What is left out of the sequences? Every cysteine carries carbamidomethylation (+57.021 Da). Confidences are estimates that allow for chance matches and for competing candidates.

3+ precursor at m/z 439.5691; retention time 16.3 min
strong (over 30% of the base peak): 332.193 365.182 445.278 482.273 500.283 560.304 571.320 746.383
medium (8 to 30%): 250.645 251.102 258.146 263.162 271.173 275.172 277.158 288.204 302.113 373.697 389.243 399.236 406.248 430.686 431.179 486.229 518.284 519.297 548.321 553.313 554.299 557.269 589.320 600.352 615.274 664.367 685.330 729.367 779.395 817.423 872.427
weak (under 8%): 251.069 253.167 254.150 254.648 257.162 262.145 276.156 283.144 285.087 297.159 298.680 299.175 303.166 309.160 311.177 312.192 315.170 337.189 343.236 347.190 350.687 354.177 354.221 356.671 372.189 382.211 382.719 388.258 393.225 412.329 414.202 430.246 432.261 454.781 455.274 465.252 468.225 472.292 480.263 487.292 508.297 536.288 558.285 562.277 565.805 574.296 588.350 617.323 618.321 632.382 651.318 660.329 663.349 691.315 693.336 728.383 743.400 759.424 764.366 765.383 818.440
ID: KAAQTAWDLGQK
Reliability: 99%
Molecular formula: C58H93N17O18
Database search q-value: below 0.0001
Protein: DUF2911 domain-containing protein (MXAN_6196, Q1CZ46)
Location: 253-264
Neutral mass: 1315.685 Da
Stretches of unproven order: K1-Q4, Q11-K12
Identified fragments: 275.17 = y2; 332.19 = y3; 445.28 = y4; 560.30 = y5; 746.38 = y6; 373.70 = y6²⁺; 817.42 = y7; 399.24 = b4; 500.28 = b5; 250.65 = b5²⁺; 571.32 = b6; 872.43 = b8; 257.16 = y2-H2O; 258.15 = y2-NH3; 315.17 = y3-NH3; 365.18 = y6-NH3²⁺; 253.17 = b3-H2O; 254.15 = b3-NH3; 382.21 = b4-NH3; 482.27 = b5-H2O; 553.31 = b6-H2O; 554.30 = b6-NH3; 277.16 = b6-H2O²⁺; 472.29 = a5; 302.11 = internal-WD; 372.19 = internal-AAQT; 414.20 = internal-DLGQ

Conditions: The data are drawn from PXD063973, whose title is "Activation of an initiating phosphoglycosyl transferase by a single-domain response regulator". The sample under study is from Myxococcus xanthus DK 1622. Experimental condition: strain: DK1622 background; material: cells. enzyme=trypsin. Peptides were fragmented with HCD and the spectra were recorded on Orbitrap Exploris 480.